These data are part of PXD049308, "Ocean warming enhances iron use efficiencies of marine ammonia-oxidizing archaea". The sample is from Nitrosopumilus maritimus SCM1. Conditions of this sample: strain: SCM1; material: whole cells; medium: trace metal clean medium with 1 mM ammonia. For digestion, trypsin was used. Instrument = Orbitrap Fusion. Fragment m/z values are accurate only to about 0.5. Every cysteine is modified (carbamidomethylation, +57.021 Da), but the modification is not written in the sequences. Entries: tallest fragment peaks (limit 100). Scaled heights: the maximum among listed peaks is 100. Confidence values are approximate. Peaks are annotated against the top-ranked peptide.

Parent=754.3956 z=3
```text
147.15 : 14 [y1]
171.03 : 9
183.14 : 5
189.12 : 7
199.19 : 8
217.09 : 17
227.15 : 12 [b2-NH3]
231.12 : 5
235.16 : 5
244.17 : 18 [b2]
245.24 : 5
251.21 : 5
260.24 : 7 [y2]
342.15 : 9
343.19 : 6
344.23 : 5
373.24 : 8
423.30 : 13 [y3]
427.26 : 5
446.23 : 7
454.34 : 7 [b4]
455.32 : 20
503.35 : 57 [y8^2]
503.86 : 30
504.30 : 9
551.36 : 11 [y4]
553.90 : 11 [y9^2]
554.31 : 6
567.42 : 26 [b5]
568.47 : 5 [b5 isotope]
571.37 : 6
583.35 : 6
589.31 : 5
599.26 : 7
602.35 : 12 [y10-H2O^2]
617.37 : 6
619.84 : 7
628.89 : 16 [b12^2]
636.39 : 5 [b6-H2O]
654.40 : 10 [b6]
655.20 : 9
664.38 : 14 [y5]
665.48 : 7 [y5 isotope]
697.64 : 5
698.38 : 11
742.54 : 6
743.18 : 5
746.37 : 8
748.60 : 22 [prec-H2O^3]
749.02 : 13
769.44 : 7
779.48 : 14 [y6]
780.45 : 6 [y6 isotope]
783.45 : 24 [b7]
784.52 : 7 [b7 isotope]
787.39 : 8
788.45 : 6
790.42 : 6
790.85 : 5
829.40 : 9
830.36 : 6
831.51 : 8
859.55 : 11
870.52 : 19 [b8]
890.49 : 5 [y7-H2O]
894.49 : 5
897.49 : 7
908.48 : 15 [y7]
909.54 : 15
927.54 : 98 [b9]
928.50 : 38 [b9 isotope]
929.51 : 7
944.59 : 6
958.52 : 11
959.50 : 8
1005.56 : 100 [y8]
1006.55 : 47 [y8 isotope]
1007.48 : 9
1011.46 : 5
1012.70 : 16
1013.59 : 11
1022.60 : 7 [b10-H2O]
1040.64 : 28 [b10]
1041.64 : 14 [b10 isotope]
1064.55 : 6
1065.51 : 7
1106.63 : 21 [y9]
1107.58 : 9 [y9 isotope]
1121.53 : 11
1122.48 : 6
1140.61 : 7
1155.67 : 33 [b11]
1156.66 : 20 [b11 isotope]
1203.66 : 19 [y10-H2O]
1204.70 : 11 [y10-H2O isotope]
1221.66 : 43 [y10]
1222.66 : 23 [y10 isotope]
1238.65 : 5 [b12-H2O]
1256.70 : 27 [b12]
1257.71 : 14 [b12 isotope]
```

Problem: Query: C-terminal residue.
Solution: Lysine (K).

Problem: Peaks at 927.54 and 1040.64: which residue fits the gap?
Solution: The step is 113.10; leucine or isoleucine (L/I) has residue mass 113.08 and matches it.

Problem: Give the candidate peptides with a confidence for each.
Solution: SRPILSESGIDTPEDIQYLK
Posterior probability: 0.99

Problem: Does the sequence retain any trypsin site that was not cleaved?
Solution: Count: 0.